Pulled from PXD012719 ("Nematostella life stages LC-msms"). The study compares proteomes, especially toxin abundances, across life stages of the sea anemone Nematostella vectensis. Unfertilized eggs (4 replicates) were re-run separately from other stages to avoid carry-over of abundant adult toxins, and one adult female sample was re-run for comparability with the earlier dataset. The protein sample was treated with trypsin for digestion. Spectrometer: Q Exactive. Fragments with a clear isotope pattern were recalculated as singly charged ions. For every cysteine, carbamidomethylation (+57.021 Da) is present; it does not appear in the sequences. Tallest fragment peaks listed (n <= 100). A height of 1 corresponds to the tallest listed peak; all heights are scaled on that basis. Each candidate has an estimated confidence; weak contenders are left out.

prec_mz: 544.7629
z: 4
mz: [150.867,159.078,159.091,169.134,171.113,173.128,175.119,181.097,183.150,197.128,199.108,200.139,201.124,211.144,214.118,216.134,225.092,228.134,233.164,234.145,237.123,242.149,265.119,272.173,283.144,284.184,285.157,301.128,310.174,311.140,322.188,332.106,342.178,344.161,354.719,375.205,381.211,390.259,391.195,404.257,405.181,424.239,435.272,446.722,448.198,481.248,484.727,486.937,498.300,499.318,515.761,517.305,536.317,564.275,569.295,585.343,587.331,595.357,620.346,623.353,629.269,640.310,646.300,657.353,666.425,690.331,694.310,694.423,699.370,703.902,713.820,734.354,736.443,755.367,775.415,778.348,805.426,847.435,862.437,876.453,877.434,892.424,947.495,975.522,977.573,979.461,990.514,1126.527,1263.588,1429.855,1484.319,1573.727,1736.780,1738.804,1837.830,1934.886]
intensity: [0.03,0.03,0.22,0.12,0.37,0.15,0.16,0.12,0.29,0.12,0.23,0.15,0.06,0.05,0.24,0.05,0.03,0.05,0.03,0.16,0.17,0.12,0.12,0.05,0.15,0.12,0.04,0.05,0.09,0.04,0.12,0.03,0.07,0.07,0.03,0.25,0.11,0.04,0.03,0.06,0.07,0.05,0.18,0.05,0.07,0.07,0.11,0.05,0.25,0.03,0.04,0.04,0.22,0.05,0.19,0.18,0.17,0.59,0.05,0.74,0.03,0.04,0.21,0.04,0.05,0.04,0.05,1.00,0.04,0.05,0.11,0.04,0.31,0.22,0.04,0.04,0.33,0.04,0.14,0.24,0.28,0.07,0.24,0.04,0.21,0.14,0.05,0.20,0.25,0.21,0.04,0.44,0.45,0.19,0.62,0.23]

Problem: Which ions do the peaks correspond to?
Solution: 159.091 imm. W, 216.134 y2-H2O, 234.145 y2, 242.149 b3, 381.211 y3, 446.722 y7^2+, 448.198 FYH internal, 569.295 y5, 713.820 y11^2+, 755.367 y6, 778.348 y12-H2O^2+, 892.424 y7, 979.461 y8, 1126.527 y9, 1263.588 y10, 1573.727 y12, 1736.780 y13, 1837.830 y14, 1934.886 y15

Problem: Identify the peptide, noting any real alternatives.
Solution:
- AGIPTYFYHFSHWSTFSK (0.99)

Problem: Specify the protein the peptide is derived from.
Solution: Carboxylic ester hydrolase (NEMVEDRAFT_v1g191125, A7SLM2), residues 425 to 442.

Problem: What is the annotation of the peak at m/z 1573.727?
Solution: The peak at m/z 1573.727 is assigned to y12, which represents the last 12 residues (FYHFSHWSTFSK), charge 1+.

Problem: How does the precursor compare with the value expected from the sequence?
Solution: The m/z calculates to 544.7626, so the error is +0.5 ppm.